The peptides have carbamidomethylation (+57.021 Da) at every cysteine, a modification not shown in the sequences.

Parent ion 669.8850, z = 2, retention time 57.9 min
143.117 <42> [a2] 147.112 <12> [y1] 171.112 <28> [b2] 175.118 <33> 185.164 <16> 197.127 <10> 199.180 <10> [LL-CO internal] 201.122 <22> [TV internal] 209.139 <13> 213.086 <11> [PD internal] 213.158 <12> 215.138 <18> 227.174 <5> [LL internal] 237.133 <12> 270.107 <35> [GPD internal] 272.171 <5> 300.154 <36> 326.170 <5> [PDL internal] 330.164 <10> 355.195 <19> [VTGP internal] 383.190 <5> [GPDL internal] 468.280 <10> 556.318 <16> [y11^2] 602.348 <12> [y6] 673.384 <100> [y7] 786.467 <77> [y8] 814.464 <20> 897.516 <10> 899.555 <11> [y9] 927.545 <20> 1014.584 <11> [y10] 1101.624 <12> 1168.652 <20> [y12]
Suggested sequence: AVGPDLLATVTGPK
How sure: almost certain
Chemical formula: C60H103N15O19; Mass error: -0.0 ppm; Share of listed intensity explained: 65%; Measured neutral mass: 1337.755 Da

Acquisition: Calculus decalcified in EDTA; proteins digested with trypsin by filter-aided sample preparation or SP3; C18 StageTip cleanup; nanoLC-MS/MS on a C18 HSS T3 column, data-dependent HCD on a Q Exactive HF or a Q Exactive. Sample details: organism: Homo sapiens; material: dental calculus (ancient). Cleaved with trypsin. Data acquired on Q Exactive HF.